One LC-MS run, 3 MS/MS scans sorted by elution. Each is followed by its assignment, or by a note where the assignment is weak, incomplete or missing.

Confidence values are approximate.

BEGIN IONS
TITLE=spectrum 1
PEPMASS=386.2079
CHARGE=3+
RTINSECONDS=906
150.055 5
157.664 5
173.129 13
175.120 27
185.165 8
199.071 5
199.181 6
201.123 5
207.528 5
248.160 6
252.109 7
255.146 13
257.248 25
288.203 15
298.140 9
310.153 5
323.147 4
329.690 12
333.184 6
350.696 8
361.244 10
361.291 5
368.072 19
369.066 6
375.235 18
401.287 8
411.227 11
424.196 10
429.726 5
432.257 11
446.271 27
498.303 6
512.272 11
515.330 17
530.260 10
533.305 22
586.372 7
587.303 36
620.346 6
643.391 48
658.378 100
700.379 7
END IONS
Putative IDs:
1. SNPGSAGAGGILR (0.95)
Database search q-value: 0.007; Neutral mass: 1155.602 Da
What each peak is:
  175.120 y1
  288.203 y2
  401.287 y3
  498.303 y5-NH3
  515.330 y5
  586.372 y6
  643.391 y7

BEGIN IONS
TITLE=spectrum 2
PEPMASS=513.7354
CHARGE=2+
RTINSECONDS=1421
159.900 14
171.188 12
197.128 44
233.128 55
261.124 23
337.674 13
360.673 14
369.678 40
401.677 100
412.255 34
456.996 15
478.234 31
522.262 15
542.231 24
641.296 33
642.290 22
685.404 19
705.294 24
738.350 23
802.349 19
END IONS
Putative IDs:
1. [-17.0265]-QIPYTM[+15.9949]M[+15.9949]K (0.75)
Neutral mass: 1025.456 Da
What each peak is:
  197.128 a2
  369.678 y6-CH4SO++
  401.677 y6++
  478.234 y4-CH4SO
  542.231 y4
  641.296 y5-CH4SO
  705.294 y5
  738.350 y6-CH4SO
  802.349 y6

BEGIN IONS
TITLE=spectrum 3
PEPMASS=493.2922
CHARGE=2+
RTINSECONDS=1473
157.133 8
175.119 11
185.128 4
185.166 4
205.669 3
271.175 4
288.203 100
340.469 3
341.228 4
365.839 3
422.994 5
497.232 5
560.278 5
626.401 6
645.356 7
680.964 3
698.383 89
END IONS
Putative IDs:
1. ALRLEDLR (0.70)
Neutral mass: 984.570 Da
What each peak is:
  157.133 a2
  175.119 y1
  185.128 b2
  271.175 y2-NH3
  288.203 y2
  341.228 b3
  645.356 y5
  698.383 b6

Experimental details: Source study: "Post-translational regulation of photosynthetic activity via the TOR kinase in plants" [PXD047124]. The analysed material came from Nicotiana benthamiana. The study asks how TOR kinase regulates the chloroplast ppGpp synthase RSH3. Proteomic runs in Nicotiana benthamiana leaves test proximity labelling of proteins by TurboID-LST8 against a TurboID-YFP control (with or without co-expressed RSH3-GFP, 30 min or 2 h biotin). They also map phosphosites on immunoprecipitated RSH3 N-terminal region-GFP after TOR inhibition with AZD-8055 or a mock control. Sample conditions: material: leaf; treatment: biotin labelling; extract: streptavidin enrichment of biotinylated proteins. Digestion of the proteins employed trypsin. Recorded with HCD fragmentation (instrument: Q Exactive).